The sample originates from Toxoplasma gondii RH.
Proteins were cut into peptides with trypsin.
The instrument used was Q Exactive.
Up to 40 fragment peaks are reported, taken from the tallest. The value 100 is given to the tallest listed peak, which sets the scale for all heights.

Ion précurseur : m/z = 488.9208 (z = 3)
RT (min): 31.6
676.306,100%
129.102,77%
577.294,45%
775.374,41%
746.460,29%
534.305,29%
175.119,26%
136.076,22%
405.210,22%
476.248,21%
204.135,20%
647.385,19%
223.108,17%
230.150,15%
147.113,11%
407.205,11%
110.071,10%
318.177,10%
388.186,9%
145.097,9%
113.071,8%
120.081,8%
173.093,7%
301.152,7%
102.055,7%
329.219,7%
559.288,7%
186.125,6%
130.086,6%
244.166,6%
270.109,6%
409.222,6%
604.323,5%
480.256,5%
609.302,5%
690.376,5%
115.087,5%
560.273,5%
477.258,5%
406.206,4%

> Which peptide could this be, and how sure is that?
SYRPGDVITASNGK (confidence 0.99)

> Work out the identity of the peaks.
[(676.306, "b6"), (129.102, "y1-H2O"), (577.294, "y6"), (775.374, "b7"), (136.076, "imm Y"), (405.210, "y4"), (476.248, "y5"), (204.135, "y2"), (223.108, "a2"), (147.113, "y1"), (407.205, "b3"), (318.177, "y3"), (145.097, "int. TA-CO"), (173.093, "int. TA"), (301.152, "y3-NH3"), (559.288, "y6-H2O"), (186.125, "y2-H2O"), (130.086, "y1-NH3"), (270.109, "int. PGD"), (690.376, "y7"), (560.273, "y6-NH3")]

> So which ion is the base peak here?
The ion b6 accounts for m/z 676.306: the first 6 residues (SYRPGD), charge 1+.

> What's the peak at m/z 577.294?
The annotation at m/z 577.294 is y6, which stands for the last 6 residues (TASNGK), charge 1+.

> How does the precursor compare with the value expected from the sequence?
The calculated m/z is 488.9196, so the error is +2.5 ppm.